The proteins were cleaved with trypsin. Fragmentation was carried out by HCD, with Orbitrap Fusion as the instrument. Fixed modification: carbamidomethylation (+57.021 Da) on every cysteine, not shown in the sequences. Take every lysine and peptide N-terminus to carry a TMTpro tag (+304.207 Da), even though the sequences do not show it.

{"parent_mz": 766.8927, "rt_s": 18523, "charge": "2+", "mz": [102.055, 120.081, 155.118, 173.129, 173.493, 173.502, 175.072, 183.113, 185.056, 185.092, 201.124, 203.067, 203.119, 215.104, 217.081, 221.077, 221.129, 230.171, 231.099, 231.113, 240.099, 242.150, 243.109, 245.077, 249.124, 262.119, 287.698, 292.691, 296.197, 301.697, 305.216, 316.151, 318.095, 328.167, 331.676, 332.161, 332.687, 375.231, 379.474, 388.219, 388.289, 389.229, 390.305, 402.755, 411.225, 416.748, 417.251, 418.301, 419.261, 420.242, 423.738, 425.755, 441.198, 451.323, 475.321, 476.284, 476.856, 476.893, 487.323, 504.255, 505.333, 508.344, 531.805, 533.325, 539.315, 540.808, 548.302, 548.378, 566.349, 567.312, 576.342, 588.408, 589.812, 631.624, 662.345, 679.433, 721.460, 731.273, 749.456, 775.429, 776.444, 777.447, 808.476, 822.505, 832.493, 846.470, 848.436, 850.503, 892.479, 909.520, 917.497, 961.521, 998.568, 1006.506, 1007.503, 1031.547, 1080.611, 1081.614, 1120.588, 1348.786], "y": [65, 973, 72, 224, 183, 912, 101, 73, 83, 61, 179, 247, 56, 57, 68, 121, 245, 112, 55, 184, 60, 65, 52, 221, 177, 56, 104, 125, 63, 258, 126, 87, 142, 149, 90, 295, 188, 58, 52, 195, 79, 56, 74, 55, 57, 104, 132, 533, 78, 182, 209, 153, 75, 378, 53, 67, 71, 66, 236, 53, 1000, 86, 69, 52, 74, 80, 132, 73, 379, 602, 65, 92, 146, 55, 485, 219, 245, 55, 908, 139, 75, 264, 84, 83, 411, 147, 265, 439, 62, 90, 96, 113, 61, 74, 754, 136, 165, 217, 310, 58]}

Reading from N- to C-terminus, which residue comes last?
D, aspartate.

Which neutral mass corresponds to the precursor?
1531.771 Da [(m/z − 1.00728) × 2].

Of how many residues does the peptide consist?
11 residues.

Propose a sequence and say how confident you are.
LSPFTFTVDSD (confidence 99%)

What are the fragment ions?
221.08 y2
418.30 b1
505.33 b2
749.46 b4
850.50 b5
203.07 y2-H2O
318.10 y3-H2O
487.32 b2-H2O
832.49 b5-H2O
1080.61 b7-H2O
390.31 a1
721.46 a4
822.51 a5
316.15 int. TVD
332.16 int. SPF
120.08 imm(F)
305.22 tag ion
1081.61 b7-H2O iso1

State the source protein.
V-type proton ATPase subunit a (Tcirg1, Q91W06), residues 824 to 834.

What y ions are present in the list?
y2.

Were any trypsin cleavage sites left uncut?
The peptide contains none.